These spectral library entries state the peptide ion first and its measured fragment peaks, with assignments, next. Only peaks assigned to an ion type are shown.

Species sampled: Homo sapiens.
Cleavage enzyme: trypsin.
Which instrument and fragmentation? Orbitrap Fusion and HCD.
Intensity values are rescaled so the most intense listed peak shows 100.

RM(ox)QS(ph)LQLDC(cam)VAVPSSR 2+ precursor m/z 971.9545
175.12[3%] (y1)
304.14[2%] (b2)
429.21[4%] (y4-NH3)
432.20[1%] (b3)
446.24[18%] (y4)
501.23[4%] (b4-H3PO4)
545.30[3%] (y5)
614.31[2%] (b5-H3PO4)
616.35[3%] (y6)
840.34[1%] (b6)
875.44[15%] (y8)
922.96[100%] (precursor-H3PO4++)
939.95[33%] (precursor-CH4SO++)
962.95[4%] (precursor-H2O++)
963.44[6%] (precursor-NH3++)
990.48[3%] (y9)
1004.46[3%] (b8-CH4SO)
1068.46[3%] (b8)
1103.56[3%] (y10)
1231.61[3%] (y11)
1344.70[5%] (y12)
1399.68[3%] (b12-H3PO4)
1469.67[1%] (a12)
1497.67[5%] (b12)
1541.78[1%] (y14-H3PO4)
Assignment confidence: 99%